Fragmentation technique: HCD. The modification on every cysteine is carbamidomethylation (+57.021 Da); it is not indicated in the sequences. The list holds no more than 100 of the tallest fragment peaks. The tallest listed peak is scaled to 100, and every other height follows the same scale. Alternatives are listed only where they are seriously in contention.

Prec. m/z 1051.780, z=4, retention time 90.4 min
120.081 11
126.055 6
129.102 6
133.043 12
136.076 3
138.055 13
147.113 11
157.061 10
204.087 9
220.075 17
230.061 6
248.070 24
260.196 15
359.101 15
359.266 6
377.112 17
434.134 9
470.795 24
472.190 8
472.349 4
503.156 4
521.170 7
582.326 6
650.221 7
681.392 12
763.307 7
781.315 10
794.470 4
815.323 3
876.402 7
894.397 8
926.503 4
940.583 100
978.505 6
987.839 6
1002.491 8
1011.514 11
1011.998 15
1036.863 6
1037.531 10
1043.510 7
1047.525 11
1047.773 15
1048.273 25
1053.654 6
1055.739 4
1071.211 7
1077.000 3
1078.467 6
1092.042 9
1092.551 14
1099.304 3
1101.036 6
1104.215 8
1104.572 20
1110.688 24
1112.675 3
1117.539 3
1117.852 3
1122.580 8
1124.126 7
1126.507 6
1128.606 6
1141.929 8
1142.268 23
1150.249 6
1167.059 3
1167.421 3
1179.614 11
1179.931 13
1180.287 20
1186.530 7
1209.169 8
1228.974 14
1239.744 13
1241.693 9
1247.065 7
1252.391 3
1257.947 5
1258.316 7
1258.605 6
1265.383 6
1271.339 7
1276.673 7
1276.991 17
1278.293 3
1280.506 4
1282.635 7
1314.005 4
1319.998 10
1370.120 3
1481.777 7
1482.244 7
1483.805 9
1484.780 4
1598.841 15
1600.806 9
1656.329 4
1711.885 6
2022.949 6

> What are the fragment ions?
940.583 = y8, 470.795 = y8^2, 1053.654 = y9 +L, 1110.688 = y10 +G, 1239.744 = y11 +E, 1483.805 = y13 +DE, 1598.841 = y14 +D, 1711.885 = y15 +L, 1043.510 = y18^2 +MDQ, 1092.042 = y19^2 +P, 987.839 = y26^3, 1036.863 = y27^3 +F, 1104.215 = y29^3 +TT, 1141.929 = y30^3 +L, 1179.614 = y31^3 +L, 1276.673 = y34^3 +GSF, 248.070 = b2 +CS, 377.112 = b3 +E, 434.134 = b4 +G, 521.170 = b5 +S, 781.315 = b7 +FL, 894.397 = b8 +L, 1011.514 = b18^2, 230.061 = b2-H2O, 359.101 = b3-H2O, 503.156 = b5-H2O, 650.221 = b6-H2O, 763.307 = b7-H2O, 876.402 = b8-H2O, 1078.467 = b10-H2O, 1002.491 = b18-H2O^2, 133.043 = a1, 220.075 = a2, 1047.525 = prec-NH3^4, 120.081 = imm. F, 1047.773 = prec-NH3^4 iso1, 1092.551 = y19^2 iso1, 1142.268 = y30^3 iso1

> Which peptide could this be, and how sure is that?
#1 CSEGSFLLTTFPRPVTVEPMDQLDDEEGLPEKLVIKN [99%]

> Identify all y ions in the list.
y8, y9, y10, y11, y13, y14, y15, y18, y19, y26, y27, y29, y30, y31 and y34.

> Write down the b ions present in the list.
b2, b3, b4, b5, b7, b8 and b18.

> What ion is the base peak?
The identity of the m/z 940.583 peak is y8: the last 8 residues (PEKLVIKN), charge 1+.